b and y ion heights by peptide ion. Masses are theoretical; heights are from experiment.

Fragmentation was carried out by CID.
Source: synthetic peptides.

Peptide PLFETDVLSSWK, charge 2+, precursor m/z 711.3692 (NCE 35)
211.144 : 8 (b2)
333.192 : 3 (y2)
358.213 : 9 (b3)
360.208 : 1 (y6^2)
420.224 : 7 (y3)
468.245 : 1 (y8^2)
487.255 : 13 (b4)
507.256 : 24 (y4)
532.767 : 1 (y9^2)
588.303 : 5 (b5)
606.301 : 4 (y10^2)
620.340 : 14 (y5)
662.843 : 1 (y11^2)
703.330 : 10 (b6)
719.409 : 10 (y6)
802.398 : 6 (b7)
834.436 : 20 (y7)
915.482 : 12 (b8)
935.483 : 40 (y8)
1002.514 : 5 (b9)
1064.526 : 35 (y9)
1089.546 : 1 (b10)
1211.594 : 100 (y10)
1275.626 : 1 (b11)
1324.678 : 9 (y11)

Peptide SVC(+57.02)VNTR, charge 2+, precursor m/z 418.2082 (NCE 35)
175.119 : 2 (y1)
187.108 : 25 (b2)
245.143 : 1 (y4^2)
276.167 : 2 (y2)
325.158 : 72 (y5^2)
347.138 : 14 (b3)
374.692 : 2 (y6^2)
390.210 : 36 (y3)
446.207 : 5 (b4)
489.278 : 21 (y4)
560.250 : 3 (b5)
649.309 : 100 (y5)
661.297 : 1 (b6)
748.377 : 1 (y6)

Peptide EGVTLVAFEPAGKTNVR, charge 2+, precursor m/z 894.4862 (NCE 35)
274.187 : 1 (y2)
286.140 : 1 (b3)
387.187 : 1 (b4)
388.230 : 1 (y3)
421.746 : 1 (y8^2)
486.267 : 1 (y9^2)
489.278 : 6 (y4)
500.271 : 6 (b5)
559.801 : 2 (y10^2)
595.320 : 5 (y11^2)
599.340 : 4 (b6)
617.373 : 2 (y5)
644.854 : 8 (y12^2)
650.351 : 1 (b13^2)
670.377 : 4 (b7)
674.394 : 6 (y6)
701.396 : 10 (y13^2)
745.432 : 3 (y7)
751.920 : 11 (y14^2)
757.896 : 1 (b15^2)
801.454 : 3 (y15^2)
807.430 : 1 (b16^2)
817.445 : 5 (b8)
829.965 : 10 (y16^2)
842.484 : 100 (y8)
946.488 : 8 (b9)
971.527 : 43 (y9)
1043.541 : 1 (b10)
1114.578 : 1 (b11)
1118.595 : 56 (y10)
1171.599 : 2 (b12)
1189.632 : 90 (y11)
1288.701 : 33 (y12)
1299.694 : 1 (b13)
1400.742 : 1 (b14)
1401.785 : 5 (y13)
1502.833 : 2 (y14)
1514.785 : 1 (b15)
1601.901 : 1 (y15)
1613.853 : 3 (b16)
1658.922 : 1 (y16)

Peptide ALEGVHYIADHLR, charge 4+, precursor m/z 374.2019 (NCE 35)
142.425 : 1 (y3^3)
144.605 : 1 (y2^2)
175.119 : 1 (y1)
185.128 : 39 (b2)
204.447 : 1 (y5^3)
213.135 : 6 (y3^2)
270.648 : 1 (y4^2)
288.203 : 2 (y2)
296.496 : 1 (y7^3)
304.164 : 1 (b6^2)
306.167 : 1 (y5^2)
314.171 : 3 (b3)
342.182 : 5 (y8^3)
362.709 : 2 (y6^2)
375.205 : 1 (y9^3)
385.695 : 1 (b7^2)
402.868 : 1 (b11^3)
425.262 : 18 (y3)
437.226 : 7 (y11^3)
442.237 : 1 (b8^2)
444.240 : 6 (y7^2)
470.261 : 1 (b5)
474.921 : 100 (y12^3)
512.770 : 6 (y8^2)
540.289 : 1 (y4)
562.304 : 1 (y9^2)
590.815 : 10 (y10^2)
603.799 : 1 (b11^2)
607.320 : 1 (b6)
611.326 : 2 (y5)
655.336 : 2 (y11^2)
660.341 : 1 (b12^2)
724.410 : 1 (y6)
770.383 : 1 (b7)
883.467 : 1 (b8)
887.473 : 1 (y7)

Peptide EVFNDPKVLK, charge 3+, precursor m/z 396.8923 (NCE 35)
147.113 : 1 (y1)
180.136 : 1 (y3^2)
229.118 : 1 (b2)
244.184 : 1 (y4^2)
260.197 : 1 (y2)
292.710 : 25 (y5^2)
350.224 : 19 (y6^2)
376.187 : 1 (b3)
407.245 : 100 (y7^2)
415.706 : 1 (b7^2)
465.240 : 1 (b8^2)
480.779 : 93 (y8^2)
487.360 : 1 (y4)
490.230 : 5 (b4)
521.782 : 1 (b9^2)
530.313 : 1 (y9^2)
584.413 : 1 (y5)
605.257 : 1 (b5)
699.440 : 1 (y6)
813.483 : 1 (y7)
830.404 : 1 (b7)